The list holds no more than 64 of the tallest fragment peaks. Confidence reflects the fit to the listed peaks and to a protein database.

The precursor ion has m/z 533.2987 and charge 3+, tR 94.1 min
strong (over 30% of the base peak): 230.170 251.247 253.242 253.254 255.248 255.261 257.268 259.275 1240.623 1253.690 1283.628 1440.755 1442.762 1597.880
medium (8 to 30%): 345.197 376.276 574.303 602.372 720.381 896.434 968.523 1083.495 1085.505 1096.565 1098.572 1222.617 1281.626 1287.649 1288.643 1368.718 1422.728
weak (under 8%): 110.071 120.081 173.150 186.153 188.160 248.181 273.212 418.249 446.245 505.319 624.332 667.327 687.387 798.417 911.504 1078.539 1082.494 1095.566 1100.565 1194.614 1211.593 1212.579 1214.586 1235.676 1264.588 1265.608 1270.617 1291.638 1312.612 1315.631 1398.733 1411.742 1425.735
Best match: unknown
Measured neutral mass: 1596.874 Da

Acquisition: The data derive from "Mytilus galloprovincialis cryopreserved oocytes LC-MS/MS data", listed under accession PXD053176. Organism of origin: Mytilus galloprovincialis. Sample conditions: material: oocytes; multiplexed conditions: seawater control, DMSO 1.5 M, ethylene glycol 1.5 M, each cryoprotectant with flash freezing or monitored slow freezing; fraction: 4. The proteins were cleaved with trypsin. Run on LTQ Orbitrap Elite.